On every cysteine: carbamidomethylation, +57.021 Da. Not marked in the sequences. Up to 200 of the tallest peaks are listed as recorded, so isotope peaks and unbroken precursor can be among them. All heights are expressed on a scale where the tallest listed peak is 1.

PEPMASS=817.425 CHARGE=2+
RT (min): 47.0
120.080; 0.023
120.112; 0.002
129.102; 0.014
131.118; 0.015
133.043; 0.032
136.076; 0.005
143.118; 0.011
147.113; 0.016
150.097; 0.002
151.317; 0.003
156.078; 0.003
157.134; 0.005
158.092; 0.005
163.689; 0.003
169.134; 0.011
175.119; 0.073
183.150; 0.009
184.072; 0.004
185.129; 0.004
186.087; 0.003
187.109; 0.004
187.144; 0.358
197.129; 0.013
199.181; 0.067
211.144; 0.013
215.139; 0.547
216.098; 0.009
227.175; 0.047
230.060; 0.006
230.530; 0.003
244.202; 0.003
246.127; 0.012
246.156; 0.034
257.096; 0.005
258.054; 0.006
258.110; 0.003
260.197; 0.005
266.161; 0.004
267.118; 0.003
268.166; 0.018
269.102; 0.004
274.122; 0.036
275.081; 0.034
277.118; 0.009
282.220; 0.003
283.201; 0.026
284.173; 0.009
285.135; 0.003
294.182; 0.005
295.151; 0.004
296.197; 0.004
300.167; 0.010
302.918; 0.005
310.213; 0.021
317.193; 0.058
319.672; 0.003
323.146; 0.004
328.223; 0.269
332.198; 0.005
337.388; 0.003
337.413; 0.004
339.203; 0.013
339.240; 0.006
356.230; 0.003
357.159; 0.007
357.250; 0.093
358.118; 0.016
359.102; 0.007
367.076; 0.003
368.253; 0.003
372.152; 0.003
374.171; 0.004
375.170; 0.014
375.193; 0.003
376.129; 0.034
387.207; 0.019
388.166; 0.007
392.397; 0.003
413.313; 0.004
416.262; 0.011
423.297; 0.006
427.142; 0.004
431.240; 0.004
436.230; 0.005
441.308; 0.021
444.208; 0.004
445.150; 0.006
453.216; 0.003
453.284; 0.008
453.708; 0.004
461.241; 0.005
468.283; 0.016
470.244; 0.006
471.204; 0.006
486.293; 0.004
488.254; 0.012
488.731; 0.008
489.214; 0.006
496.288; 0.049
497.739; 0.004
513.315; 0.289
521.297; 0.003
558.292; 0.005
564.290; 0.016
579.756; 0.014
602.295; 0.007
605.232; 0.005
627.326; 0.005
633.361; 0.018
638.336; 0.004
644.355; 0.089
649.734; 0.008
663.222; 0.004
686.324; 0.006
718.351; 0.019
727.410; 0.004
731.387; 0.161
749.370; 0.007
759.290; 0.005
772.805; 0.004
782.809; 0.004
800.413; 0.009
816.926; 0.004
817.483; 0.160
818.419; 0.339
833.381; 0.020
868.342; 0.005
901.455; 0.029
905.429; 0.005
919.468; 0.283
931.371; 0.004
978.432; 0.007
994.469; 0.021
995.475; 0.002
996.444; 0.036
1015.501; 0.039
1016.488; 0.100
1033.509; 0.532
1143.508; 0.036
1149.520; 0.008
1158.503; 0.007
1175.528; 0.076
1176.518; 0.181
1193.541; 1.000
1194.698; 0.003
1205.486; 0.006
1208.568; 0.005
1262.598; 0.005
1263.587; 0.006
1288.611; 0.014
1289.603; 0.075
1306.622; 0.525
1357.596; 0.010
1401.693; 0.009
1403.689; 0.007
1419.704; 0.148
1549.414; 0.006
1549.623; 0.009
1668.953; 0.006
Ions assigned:
175.119: y1
246.156: y2
317.193: y3
416.262: y4
513.315: y5
644.355: y6
731.387: y7
919.468: y9
1033.509: y10
1193.541: y11
1306.622: y12
1419.704: y13
215.139: b2
328.223: b3
441.308: b4
158.092: y1-NH3
300.167: y3-NH3
496.288: y5-NH3
627.326: y6-NH3
800.413: y8-H2O
901.455: y9-H2O
1015.501: y10-H2O
1016.488: y10-NH3
1175.528: y11-H2O
1176.518: y11-NH3
1288.611: y12-H2O
1289.603: y12-NH3
1401.693: y13-H2O
197.129: b2-H2O
310.213: b3-H2O
423.297: b4-H2O
187.144: a2
413.313: a4
199.181: int(II-CO)
216.098: int(NT)
227.175: int(II)
246.127: int(IC-CO)
268.166: int(PVA)
274.122: int(IC)
275.081: int(CN)
339.203: int(PVAA)
358.118: int(CNT-H2O)
376.129: int(CNT)
387.207: int(IIC)
388.166: int(ICN)
489.214: int(ICNT)
133.043: immonium C(cam)
Proposed sequence: TIIICNTSSMPVAAR - firm
PTMs: only the fixed ones
Chemical formula: C68H120N20O22S2
Calculated monoisotopic mass: 1632.8327 Da
Matched intensity: 80%
Neutral mass: 1632.835 Da
Residues the ladder does not order: T1-I2, T7-S8

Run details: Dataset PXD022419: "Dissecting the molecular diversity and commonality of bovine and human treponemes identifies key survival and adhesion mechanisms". Experimental condition: organism: Treponema phagedenis; material: cell pellet. The protease here was trypsin. MS instrument: Q Exactive.